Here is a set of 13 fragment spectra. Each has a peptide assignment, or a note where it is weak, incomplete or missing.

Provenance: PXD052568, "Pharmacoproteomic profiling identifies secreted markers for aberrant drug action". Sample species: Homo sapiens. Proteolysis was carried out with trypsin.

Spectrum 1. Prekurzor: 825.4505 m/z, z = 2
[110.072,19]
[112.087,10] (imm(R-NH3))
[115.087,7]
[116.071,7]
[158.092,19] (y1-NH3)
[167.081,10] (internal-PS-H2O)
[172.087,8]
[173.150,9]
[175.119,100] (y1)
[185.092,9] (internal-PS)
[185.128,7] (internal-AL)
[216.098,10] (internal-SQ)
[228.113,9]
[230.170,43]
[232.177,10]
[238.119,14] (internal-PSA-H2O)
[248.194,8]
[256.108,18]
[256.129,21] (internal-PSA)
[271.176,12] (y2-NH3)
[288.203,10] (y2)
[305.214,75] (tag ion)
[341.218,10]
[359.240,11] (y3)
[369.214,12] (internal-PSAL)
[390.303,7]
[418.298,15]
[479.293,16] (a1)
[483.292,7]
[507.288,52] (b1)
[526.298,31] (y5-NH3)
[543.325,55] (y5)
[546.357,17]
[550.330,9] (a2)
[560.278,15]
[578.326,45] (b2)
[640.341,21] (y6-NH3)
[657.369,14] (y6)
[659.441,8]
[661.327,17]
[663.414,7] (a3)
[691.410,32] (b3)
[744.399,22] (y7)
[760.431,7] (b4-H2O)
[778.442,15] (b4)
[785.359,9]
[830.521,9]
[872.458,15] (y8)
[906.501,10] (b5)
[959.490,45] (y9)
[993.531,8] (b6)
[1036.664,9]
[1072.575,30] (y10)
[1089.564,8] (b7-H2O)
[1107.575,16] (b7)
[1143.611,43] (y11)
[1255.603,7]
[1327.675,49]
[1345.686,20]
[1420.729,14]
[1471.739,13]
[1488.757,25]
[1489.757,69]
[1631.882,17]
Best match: (+304.21)-W(+15.99)ALSQSNPSALR
Match confidence: 0.90
Close rivals: -
Matched intensity: 63%
Protein match: Transitional endoplasmic reticulum ATPase (VCP, P55072)
Taxon: Homo sapiens
Order taken from the database: P8-S9

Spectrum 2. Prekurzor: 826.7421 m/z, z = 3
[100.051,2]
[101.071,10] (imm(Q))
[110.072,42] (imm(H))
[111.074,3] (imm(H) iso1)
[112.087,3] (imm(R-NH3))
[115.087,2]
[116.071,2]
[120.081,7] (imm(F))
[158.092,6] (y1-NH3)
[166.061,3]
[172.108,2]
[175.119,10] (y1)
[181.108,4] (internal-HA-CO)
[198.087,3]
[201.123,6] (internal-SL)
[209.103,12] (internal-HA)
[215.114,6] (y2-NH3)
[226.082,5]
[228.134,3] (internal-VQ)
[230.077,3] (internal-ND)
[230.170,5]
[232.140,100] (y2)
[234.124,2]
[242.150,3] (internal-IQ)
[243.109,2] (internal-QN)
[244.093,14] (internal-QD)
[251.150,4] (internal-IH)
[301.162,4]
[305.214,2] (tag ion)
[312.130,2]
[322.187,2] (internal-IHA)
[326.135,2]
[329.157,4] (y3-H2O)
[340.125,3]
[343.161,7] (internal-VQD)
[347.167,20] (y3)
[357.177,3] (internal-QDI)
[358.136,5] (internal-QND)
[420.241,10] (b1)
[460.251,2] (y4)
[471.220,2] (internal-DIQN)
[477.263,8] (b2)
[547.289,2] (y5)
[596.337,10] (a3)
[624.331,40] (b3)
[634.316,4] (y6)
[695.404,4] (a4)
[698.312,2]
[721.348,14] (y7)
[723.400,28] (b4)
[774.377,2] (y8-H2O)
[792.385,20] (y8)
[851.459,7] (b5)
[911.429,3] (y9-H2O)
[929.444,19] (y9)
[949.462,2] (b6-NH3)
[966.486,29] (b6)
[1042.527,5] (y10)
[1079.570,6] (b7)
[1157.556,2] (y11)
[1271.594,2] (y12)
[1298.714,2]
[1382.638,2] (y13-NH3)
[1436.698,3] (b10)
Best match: (+304.21)-DGFVQDIQNDIHASSSLN(+0.98)GR
Match confidence: 0.99
Close rivals: -
Matched intensity: 92%
Protein match: Acyl-CoA-binding domain-containing protein 5 (ACBD5, Q5T8D3)
Taxon: Homo sapiens
Order taken from the database: none

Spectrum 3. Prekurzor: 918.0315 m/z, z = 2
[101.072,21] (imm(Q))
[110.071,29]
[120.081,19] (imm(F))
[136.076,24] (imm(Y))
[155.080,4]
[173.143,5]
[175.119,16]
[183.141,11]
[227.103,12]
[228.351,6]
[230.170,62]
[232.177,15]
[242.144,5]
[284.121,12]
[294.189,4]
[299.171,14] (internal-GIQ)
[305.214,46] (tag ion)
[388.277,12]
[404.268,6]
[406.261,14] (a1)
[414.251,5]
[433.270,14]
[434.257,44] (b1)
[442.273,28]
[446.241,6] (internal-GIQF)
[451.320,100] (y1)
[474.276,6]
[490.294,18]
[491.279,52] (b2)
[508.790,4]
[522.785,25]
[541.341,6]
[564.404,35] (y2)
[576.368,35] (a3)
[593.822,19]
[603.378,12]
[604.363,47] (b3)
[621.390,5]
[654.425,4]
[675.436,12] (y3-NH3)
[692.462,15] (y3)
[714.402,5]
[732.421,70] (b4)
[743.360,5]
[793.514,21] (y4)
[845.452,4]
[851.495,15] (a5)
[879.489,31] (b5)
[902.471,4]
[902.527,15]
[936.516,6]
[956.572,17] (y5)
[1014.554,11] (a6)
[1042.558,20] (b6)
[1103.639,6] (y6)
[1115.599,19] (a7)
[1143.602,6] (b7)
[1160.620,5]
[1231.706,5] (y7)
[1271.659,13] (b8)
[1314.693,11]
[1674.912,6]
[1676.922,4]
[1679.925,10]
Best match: (+304.21)-Q(+0.98)GIQFYTQLK(+304.21)
Match confidence: 0.98
Close rivals: -
Matched intensity: 63%
Protein match: Methylmalonate-semialdehyde/malonate-semialdehyde dehydrogenase [acylating], mitochondrial (ALDH6A1, Q02252)
Taxon: Homo sapiens
Order taken from the database: none

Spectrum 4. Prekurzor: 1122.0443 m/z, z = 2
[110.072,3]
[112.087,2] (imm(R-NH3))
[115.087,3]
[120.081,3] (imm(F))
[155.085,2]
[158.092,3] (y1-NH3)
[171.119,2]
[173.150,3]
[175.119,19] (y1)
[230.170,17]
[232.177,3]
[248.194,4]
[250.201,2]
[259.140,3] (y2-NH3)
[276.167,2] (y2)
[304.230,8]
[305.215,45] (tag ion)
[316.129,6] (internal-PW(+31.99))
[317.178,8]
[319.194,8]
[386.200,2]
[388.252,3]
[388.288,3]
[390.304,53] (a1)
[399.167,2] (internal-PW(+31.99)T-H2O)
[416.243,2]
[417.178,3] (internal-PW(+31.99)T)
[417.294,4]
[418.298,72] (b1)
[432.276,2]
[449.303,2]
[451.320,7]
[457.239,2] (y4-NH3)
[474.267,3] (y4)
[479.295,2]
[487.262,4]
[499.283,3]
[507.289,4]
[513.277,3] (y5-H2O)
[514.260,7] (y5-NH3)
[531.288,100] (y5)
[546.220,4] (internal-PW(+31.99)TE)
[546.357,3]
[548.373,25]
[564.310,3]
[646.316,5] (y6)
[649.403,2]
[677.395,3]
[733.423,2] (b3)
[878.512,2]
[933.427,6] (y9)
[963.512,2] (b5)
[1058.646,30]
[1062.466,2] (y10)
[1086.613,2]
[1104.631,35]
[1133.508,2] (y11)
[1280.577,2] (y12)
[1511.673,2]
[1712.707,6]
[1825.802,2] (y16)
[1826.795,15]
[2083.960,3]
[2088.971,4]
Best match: (+304.21)-LPW(+31.99)TEFAESAEDGPTTR
Match confidence: 0.90
Close rivals: -
Matched intensity: 60%
Protein match: Beta-ureidopropionase (UPB1, Q9UBR1)
Taxon: Homo sapiens
Order taken from the database: P2-W3, T4-E5, S9-E11, P14-T15

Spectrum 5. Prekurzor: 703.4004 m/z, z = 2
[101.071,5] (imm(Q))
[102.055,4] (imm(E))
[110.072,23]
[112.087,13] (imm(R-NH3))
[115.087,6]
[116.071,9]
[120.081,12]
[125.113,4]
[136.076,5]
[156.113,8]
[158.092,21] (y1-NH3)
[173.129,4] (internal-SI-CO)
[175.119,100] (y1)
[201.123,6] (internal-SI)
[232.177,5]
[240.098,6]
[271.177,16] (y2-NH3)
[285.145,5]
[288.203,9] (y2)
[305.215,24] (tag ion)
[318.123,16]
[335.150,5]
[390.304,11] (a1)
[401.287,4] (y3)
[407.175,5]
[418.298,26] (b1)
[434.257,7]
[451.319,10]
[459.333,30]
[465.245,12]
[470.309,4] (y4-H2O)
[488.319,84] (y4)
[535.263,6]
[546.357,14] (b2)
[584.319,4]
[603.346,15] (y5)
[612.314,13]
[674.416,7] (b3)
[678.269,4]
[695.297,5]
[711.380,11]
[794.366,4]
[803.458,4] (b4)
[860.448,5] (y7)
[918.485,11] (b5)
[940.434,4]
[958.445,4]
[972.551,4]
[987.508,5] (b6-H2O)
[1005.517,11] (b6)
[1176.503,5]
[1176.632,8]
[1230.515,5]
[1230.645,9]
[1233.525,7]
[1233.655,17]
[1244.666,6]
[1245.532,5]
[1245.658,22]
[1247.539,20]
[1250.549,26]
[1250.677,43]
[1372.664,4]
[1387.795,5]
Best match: (+304.21)-LQQEN(+0.98)SILR
Match confidence: 0.99
Close rivals: -
Matched intensity: 50%
Order taken from the database: none

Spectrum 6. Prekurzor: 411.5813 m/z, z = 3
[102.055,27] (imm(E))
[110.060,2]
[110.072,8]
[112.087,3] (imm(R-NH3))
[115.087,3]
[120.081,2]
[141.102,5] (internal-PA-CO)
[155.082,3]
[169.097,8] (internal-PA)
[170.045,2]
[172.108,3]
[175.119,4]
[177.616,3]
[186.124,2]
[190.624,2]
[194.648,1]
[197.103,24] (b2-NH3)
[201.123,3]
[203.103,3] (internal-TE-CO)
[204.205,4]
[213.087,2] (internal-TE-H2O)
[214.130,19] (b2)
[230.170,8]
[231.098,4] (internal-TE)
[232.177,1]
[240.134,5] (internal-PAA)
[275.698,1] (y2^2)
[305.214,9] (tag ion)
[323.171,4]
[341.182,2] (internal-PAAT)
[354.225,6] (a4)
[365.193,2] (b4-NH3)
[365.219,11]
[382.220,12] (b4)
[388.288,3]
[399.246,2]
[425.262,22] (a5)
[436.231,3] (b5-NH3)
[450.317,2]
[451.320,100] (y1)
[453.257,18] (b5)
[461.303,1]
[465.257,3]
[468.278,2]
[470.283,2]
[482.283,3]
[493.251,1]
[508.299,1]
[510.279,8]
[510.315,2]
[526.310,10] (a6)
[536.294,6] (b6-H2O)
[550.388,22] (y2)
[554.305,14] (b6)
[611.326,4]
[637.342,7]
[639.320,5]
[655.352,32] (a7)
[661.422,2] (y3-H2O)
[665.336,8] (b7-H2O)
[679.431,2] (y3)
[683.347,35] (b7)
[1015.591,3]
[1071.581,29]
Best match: GRPAATEVK(+304.21)
Match confidence: 0.99
Close rivals: -
Matched intensity: 74%
Protein match: PC4 and SFRS1-interacting protein (PSIP1, O75475)
Taxon: Homo sapiens
Order taken from the database: G1-R2, P3-A4

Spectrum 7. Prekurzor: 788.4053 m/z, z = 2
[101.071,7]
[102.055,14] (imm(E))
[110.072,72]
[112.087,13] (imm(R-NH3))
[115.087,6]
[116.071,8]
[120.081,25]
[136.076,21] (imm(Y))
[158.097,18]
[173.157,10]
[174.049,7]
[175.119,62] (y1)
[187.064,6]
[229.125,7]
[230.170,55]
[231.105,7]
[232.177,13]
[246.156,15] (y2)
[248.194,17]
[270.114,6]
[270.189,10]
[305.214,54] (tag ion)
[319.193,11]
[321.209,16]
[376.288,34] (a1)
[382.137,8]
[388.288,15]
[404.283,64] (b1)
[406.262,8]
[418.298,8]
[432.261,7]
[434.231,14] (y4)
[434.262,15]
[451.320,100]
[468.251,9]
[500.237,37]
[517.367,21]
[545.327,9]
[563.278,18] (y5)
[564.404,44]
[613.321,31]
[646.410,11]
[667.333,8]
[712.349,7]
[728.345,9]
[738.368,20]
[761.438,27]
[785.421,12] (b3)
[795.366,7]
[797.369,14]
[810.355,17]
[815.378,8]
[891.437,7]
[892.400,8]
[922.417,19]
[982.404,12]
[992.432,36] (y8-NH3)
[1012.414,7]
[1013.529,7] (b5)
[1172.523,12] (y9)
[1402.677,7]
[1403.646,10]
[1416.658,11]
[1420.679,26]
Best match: (+304.21)-VYW(+31.99)VEESTAR
Match confidence: 0.90
Close rivals: -
Matched intensity: 31%
Protein match: Phosphatidylinositol 4-kinase alpha (PI4KA, P42356)
Taxon: Homo sapiens
Order taken from the database: Y2-W3, V4-E5, S7-T8

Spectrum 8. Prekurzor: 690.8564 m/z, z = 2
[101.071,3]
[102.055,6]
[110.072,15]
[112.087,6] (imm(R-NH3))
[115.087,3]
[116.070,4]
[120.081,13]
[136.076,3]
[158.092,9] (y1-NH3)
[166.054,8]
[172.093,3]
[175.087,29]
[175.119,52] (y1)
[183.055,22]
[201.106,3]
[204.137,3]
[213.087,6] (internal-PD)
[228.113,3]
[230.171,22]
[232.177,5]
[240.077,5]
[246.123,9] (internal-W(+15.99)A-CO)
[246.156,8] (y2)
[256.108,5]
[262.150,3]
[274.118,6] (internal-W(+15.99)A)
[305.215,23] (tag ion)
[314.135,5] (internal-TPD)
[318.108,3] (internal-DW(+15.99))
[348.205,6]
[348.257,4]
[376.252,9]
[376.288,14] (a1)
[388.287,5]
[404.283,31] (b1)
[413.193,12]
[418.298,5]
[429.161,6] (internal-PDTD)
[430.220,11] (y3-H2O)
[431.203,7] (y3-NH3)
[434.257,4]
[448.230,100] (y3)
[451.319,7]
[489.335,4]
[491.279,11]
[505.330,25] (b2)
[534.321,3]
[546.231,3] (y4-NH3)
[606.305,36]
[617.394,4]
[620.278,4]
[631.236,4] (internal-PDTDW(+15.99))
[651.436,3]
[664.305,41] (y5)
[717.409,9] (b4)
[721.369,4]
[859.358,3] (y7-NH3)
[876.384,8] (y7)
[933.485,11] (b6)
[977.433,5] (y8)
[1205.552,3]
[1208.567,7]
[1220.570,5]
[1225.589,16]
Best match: (+304.21)-VTPDTDW(+15.99)AR
Match confidence: 0.75
Close rivals: -

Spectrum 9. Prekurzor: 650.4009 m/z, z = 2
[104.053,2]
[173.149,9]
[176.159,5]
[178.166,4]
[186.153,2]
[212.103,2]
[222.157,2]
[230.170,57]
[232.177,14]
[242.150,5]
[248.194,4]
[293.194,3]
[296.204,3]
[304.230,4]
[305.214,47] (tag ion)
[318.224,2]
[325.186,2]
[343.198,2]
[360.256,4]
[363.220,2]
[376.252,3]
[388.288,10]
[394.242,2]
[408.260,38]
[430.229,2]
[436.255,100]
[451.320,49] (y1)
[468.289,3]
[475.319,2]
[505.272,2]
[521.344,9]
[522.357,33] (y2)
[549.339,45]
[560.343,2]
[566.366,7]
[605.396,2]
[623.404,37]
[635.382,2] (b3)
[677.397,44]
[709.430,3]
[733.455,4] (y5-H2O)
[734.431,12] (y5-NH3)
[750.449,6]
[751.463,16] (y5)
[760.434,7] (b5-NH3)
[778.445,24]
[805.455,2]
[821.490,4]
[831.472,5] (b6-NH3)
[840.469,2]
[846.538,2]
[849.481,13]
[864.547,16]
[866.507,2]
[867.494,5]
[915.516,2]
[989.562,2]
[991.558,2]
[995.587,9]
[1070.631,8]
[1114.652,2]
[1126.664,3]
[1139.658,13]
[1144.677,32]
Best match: (+304.21)-SRSAAAK(+304.21) as its M+1 isotope
Match confidence: 0.70
Close rivals: -

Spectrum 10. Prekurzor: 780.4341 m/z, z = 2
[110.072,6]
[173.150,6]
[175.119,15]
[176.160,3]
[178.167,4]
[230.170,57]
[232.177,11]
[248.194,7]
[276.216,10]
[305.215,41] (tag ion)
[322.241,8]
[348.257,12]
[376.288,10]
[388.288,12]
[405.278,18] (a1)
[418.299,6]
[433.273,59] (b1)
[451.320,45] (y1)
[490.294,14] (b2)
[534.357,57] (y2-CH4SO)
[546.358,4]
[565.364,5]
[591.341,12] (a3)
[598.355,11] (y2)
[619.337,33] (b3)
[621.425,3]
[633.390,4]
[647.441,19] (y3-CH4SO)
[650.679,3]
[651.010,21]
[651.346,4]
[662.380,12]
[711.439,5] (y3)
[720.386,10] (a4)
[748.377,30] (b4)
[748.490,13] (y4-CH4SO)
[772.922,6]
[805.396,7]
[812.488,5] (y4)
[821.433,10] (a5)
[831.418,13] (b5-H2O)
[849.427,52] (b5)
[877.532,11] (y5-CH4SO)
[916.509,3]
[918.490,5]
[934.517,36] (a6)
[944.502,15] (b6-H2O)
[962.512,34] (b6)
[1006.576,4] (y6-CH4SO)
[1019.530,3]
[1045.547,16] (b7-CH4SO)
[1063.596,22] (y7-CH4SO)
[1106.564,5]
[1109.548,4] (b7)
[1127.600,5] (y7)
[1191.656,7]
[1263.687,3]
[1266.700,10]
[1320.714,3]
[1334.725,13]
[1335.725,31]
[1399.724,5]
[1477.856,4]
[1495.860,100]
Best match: (+304.21)-QGQ(+0.98)ETIM(+15.99)K(+304.21)
Match confidence: 0.99
Close rivals: -
Matched intensity: 58%
Protein match: Sialate O-acetylesterase (SIAE, Q9HAT2)
Taxon: Homo sapiens
Order taken from the database: none

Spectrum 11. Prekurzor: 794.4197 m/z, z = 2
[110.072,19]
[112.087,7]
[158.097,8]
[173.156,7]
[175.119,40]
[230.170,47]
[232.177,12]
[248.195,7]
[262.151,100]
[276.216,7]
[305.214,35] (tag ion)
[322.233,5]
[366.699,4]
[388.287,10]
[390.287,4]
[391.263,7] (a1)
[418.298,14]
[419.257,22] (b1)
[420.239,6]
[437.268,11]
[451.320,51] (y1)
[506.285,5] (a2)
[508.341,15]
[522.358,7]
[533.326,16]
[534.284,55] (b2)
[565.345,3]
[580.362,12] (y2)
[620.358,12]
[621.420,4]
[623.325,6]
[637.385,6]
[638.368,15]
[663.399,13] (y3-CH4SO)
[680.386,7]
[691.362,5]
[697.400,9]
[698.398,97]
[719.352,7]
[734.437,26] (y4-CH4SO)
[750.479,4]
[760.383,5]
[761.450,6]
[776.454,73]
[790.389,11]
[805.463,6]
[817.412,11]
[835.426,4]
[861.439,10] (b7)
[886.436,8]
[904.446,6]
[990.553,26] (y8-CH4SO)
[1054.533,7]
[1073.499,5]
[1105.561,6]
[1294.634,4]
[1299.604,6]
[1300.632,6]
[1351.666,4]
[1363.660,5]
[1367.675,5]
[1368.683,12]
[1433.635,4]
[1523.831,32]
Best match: (+304.21)-NN(+0.98)GGAAAM(+15.99)EK(+304.21)
Match confidence: 0.95
Close rivals: -
Matched intensity: 26%
Protein match: Phosphoserine aminotransferase (PSAT1, Q9Y617)
Taxon: Homo sapiens
Order taken from the database: G3-A7

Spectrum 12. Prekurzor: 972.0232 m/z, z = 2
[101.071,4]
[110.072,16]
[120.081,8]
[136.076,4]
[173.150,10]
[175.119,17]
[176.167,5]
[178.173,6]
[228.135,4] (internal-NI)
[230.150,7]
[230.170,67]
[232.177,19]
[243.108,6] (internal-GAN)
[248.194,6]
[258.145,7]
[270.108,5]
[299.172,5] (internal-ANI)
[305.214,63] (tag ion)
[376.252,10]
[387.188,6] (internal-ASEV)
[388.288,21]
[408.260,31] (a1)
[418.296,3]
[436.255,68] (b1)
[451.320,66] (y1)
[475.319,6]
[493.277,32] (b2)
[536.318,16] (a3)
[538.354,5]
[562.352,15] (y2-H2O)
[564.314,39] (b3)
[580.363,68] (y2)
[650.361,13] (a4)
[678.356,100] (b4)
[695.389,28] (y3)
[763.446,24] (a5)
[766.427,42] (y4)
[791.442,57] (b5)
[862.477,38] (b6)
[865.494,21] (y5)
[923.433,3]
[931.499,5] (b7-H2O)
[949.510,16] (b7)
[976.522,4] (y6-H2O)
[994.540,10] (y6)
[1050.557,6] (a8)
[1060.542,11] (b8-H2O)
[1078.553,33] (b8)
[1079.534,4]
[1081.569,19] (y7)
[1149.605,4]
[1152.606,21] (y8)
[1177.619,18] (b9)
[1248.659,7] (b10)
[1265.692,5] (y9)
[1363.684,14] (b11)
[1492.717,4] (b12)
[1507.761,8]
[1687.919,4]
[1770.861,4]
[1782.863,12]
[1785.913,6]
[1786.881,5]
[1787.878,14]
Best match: (+304.21)-MGANIASEVADEK(+304.21)
Match confidence: 0.99
Close rivals: -
Matched intensity: 76%
Protein match: Glycerol-3-phosphate dehydrogenase [NAD(+)], cytoplasmic (GPD1, P21695)
Taxon: Homo sapiens
Order taken from the database: none

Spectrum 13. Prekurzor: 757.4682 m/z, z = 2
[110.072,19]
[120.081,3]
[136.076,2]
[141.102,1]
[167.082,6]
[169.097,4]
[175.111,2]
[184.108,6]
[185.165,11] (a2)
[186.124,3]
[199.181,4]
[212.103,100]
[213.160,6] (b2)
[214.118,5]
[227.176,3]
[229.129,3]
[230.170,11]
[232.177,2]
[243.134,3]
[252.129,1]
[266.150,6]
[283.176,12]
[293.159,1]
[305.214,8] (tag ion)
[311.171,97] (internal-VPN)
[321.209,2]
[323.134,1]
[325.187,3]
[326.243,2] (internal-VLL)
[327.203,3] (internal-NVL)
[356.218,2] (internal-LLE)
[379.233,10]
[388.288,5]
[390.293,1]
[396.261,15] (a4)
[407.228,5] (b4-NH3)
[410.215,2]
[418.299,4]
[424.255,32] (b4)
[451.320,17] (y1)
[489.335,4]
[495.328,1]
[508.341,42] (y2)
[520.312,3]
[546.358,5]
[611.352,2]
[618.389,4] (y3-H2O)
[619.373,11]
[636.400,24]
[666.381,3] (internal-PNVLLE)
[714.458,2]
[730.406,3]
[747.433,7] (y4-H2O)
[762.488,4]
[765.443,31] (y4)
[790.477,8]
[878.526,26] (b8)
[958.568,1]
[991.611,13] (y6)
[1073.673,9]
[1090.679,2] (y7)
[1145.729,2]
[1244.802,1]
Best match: IVPNVLLEQGK(+304.21)
Match confidence: 0.99
Close rivals: -
Matched intensity: 52%
Protein match: Citrate synthase, mitochondrial (CS, O75390)
Taxon: Homo sapiens
Order taken from the database: I1-V2, P3-N4